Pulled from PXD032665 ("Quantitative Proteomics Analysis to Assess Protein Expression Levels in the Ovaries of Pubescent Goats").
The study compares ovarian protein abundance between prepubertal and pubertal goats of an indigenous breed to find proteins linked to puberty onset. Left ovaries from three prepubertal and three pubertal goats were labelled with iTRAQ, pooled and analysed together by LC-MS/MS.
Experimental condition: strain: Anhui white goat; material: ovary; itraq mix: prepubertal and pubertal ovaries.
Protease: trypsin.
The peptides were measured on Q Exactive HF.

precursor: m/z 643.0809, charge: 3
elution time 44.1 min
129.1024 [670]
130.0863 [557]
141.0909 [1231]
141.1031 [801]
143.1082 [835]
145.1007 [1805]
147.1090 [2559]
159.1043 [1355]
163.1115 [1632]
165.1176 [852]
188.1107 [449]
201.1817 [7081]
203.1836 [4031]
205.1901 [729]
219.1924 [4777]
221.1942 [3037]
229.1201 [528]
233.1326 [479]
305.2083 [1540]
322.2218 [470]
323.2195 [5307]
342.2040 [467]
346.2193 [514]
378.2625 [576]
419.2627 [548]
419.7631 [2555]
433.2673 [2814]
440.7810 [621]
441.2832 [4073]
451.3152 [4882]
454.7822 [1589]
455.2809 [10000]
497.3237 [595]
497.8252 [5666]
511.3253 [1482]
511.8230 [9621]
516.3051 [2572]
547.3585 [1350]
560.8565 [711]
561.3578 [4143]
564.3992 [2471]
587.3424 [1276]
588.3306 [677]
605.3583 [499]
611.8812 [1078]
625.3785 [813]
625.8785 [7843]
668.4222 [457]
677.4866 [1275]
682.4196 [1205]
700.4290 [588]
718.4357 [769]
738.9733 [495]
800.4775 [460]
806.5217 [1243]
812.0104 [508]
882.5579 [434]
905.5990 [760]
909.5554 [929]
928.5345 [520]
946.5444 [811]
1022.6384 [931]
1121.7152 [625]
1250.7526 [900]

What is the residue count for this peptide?
Number of residues: 9.

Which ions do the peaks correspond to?
451.3152 (y_1 +K(itraq8)), 564.3992 (y_2 +I), 677.4866 (y_3 +I), 806.5217 (y_4 +E), 905.5990 (y_5 +V), 1022.6384 (b_4), 511.8230 (b_4(2+)), 1121.7152 (b_5 +V), 561.3578 (b_5(2+)), 1250.7526 (b_6 +E), 625.8785 (b_6(2+)), 682.4196 (b_7(2+) +I), 455.2809 (int(VEII)), 718.4357 (int(DAK(itraq8)V)), 305.2083 (whole tag)

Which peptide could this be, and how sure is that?
  (itraq8)-VDAK(itraq8)VEIIK(itraq8): 0.98

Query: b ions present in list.
b4, b5, b6 and b7.

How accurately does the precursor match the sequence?
Since the calculated m/z is 643.0833, the error works out to -3.8 ppm.

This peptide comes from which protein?
Protein piccolo (PCLO, A0A452ED12), residues 3542 to 3550 (other genes whose proteins hold it: 5).

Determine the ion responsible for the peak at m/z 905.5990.
For m/z 905.5990, the assignment is y_5: the last 5 residues (VEIIK), charge 1+.